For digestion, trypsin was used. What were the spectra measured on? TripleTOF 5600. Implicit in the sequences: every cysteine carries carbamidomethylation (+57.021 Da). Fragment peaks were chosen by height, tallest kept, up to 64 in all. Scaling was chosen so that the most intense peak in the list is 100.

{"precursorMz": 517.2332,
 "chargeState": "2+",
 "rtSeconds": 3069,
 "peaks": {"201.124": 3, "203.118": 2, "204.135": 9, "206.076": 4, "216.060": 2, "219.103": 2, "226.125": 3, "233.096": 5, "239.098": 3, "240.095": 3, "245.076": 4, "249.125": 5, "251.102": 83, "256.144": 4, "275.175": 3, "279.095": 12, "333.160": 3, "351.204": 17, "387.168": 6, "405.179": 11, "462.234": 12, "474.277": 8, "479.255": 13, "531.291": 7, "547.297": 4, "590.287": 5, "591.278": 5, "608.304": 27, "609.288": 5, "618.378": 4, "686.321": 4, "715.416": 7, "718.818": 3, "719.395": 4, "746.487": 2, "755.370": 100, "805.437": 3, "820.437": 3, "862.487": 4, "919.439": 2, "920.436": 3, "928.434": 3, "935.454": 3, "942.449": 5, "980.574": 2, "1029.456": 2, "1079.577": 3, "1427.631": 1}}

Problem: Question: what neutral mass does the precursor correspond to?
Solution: The calculation (m/z − 1.00728) × 2 returns 1032.452 Da.

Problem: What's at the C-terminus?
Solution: Lysine (K).

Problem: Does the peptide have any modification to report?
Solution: The answer is no.

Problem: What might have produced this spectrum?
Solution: DYFEQFGK (confidence 99%)

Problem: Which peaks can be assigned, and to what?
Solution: y2 at 204.135 | a2 at 251.102 | b2 at 279.095 | y3 at 351.204 | FEQ-H2O internal at 387.168 | FEQ internal at 405.179 | y4-NH3 at 462.234 | y4 at 479.255 | y5-H2O at 590.287 | y5-NH3 at 591.278 | y5 at 608.304 | y6 at 755.370